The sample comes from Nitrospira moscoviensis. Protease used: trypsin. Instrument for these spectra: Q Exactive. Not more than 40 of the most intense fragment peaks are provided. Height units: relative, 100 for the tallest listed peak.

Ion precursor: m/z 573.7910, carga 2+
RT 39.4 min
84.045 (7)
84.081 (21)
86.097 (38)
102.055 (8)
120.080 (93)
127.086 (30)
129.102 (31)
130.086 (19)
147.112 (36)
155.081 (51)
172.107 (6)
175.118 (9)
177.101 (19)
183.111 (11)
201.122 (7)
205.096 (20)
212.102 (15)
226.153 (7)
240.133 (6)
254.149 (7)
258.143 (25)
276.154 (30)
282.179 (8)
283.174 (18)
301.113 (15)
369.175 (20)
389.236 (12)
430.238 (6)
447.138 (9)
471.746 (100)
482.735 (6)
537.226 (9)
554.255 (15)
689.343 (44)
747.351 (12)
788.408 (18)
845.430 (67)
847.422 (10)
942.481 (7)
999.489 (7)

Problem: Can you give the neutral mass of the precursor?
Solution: Neutral mass: 1145.567 Da; formula: (m/z − 1.00728) × 2.

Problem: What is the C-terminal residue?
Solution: Lysine, K.

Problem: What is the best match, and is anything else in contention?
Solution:
- FGPGVDNAIEK	99%

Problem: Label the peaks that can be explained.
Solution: 471.746 (y9++), 120.080 (imm F), 845.430 (y8), 155.081 (GP internal), 689.343 (y6), 86.097 (imm L/I), 147.112 (y1), 129.102 (y1-H2O), 276.154 (y2), 127.086 (GP-CO internal), 258.143 (y2-H2O), 84.081 (imm K-NH3), 205.096 (b2), 369.175 (PGVD internal), 177.101 (a2), 130.086 (y1-NH3), 788.408 (y7), 212.102 (GPG internal), 301.113 (DNA internal), 554.255 (PGVDNA internal), 389.236 (y3), 102.055 (imm E), 254.149 (PGV internal), 942.481 (y9), 84.045 (imm E-H2O)

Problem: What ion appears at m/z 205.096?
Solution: mz=205.096; ion=b2; description=the first 2 residues (FG), charge 1+

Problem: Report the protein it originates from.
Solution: Putative Nitrite oxidoreductase, beta subunit (NITMOv2_4027, A0A0K2GHK9), residues 339 to 349 (other genes whose proteins hold it: 4).

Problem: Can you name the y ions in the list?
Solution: y1, y2, y3, y6, y7, y8 and y9.